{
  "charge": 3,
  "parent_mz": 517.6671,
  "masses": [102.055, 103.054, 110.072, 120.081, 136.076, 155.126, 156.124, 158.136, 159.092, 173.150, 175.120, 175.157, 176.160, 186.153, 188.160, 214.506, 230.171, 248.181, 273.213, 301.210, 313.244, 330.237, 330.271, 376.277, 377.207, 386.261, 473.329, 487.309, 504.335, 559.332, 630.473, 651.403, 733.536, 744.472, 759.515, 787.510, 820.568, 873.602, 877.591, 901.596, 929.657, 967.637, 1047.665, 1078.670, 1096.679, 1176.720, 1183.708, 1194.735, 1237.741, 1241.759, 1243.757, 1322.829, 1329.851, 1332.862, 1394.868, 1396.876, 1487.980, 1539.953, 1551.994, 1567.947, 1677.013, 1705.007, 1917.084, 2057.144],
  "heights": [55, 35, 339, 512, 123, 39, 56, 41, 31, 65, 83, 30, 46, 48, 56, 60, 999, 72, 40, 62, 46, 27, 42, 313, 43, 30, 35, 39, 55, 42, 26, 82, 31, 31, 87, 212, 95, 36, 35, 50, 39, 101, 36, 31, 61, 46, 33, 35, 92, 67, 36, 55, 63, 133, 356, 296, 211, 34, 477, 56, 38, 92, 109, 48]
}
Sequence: (+229.16)-AK(+229.16)EIFQK(+229.16) (prob. 98%)
Calculated mass: 1549.9800 Da; Intensity explained: 38%; Bond coverage: 5 of 6; Residues the ladder does not order: K2-E3
What each peak is: 102.06 is E immonium | 120.08 is F immonium | 230.17 is cleaved tag | 273.21 is a1 | 301.21 is b1 | 376.28 is y1 | 487.31 is y2-NH3 | 504.34 is y2 | 630.47 is a2 | 651.40 is y3 | 759.52 is a3 | 787.51 is b3 | 1047.67 is b5

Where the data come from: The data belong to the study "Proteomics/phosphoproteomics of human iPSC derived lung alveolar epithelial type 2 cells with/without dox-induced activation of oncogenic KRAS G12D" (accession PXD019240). Organism of origin: Homo sapiens. Conditions of this sample: strain: iPSC line with NKX2-1 GFP and SFTPC tdTomato reporters; material: iPSC-derived alveolar epithelial type 2 cells; genotype: doxycycline-inducible KRAS G12D in AAVS1; extract: whole proteome; tmt mix: doxycycline vs vehicle. Cleaved with trypsin. For these measurements the instrument was Q Exactive HF-X. The software merged each recognised isotope cluster into one peak at charge 1.